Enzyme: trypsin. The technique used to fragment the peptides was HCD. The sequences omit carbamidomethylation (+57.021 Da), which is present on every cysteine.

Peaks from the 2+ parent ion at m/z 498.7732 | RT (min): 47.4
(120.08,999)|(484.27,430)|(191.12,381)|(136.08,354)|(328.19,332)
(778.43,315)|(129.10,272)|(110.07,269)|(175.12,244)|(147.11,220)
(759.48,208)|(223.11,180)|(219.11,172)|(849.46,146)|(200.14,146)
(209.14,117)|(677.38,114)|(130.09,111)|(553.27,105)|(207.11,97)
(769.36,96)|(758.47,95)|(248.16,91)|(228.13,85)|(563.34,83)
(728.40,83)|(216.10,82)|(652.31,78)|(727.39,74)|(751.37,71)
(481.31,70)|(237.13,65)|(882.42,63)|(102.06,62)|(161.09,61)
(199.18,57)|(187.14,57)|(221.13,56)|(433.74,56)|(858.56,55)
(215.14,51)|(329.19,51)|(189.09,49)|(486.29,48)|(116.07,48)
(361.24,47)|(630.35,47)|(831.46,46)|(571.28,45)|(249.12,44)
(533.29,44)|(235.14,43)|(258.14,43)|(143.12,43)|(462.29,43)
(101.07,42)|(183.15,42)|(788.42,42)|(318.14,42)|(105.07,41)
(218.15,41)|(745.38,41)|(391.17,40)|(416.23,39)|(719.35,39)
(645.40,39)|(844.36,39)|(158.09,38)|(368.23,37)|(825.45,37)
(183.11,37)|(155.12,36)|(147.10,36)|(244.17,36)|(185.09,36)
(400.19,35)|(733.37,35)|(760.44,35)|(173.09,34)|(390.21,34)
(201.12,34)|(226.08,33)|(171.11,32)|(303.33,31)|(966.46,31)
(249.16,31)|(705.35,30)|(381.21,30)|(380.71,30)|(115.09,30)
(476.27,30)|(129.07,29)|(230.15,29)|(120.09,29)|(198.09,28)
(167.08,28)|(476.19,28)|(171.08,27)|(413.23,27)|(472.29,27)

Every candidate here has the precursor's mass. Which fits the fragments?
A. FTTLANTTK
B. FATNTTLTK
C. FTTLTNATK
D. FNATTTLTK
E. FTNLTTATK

Chosen: B (FATNTTLTK). b and y ion matches: 4 for A, 9 for B, 4 for C, 6 for D and 4 for E.

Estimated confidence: firm
What each peak is: [(147.11, "y1 +K"), (248.16, "y2 +T"), (361.24, "y3 +L"), (462.29, "y4 +T"), (563.34, "y5 +T"), (677.38, "y6 +N"), (778.43, "y7 +T"), (849.46, "y8 +A"), (219.11, "b2 +FA"), (129.10, "y1-H2O"), (130.09, "y1-NH3"), (230.15, "y2-H2O"), (380.71, "y7-H2O(2+)"), (381.21, "y7-NH3(2+)"), (831.46, "y8-H2O"), (416.23, "y8-H2O(2+)"), (191.12, "a2"), (120.08, "imm F")]